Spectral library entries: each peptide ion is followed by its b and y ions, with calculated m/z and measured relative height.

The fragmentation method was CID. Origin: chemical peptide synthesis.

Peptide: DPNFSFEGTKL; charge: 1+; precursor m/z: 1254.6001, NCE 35
418.266=5 "y4"
474.198=6 "b4"
547.309=9 "y5"
561.230=4 "b5"
694.377=10 "y6"
708.299=5 "b6"
781.409=11 "y7"
837.341=26 "b7"
894.363=12 "b8"
928.477=10 "y8"
995.411=18 "b9"
1042.520=13 "y9"
1123.505=29 "b10"
1139.573=100 "y10"

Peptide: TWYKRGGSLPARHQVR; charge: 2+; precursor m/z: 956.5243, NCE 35
539.305=18 "y4"
735.394=27 "b5"
819.934=18 "b14^2+"
869.468=100 "b15^2+"
906.000=18 "y15^2+"
936.469=18 "b8"
1049.553=9 "b9"
1177.655=27 "y11"
1373.744=9 "b12"

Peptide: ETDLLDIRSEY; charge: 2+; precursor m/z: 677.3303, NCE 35
346.124=4 "b3"
398.156=4 "y3"
459.209=7 "b4"
522.272=3 "b9^2+"
554.257=77 "y4"
562.285=1 "y9^2+"
572.293=18 "b5"
586.793=31 "b10^2+"
667.341=14 "y5"
687.320=5 "b6"
782.368=100 "y6"
800.404=11 "b7"
895.452=42 "y7"
956.505=11 "b8"
1008.536=5 "y8"
1043.537=3 "b9"
1123.563=8 "y9"
1172.579=13 "b10"

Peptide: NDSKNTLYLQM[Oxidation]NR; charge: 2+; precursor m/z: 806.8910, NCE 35
230.077=3 "b2"
289.162=5 "y2"
317.109=12 "b3"
387.193=3 "b7^2+"
436.197=14 "y3"
445.204=5 "b4"
525.267=2 "b9^2+"
527.771=8 "y8^2+"
559.247=18 "b5"
564.256=48 "y4"
648.840=17 "y10^2+"
660.295=38 "b6"
662.814=2 "b11^2+"
677.340=68 "y5"
692.356=100 "y11^2+"
719.835=5 "b12^2+"
749.870=8 "y12^2+"
773.379=40 "b7"
840.403=94 "y6"
936.442=23 "b8"
953.487=42 "y7"
1049.526=22 "b9"
1054.535=31 "y8"
1168.578=75 "y9"
1177.585=11 "b10"
1296.673=6 "y10"
1324.620=2 "b11"
1383.705=2 "y11"
1438.663=2 "b12"

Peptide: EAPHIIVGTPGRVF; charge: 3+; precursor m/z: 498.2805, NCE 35
288.169=100 "y5^2+"
380.721=8 "b7^2+"
459.756=62 "b9^2+"
478.277=15 "y4"
575.330=100 "y5"
664.378=54 "b13^2+"
733.399=8 "y7"
918.504=15 "b9"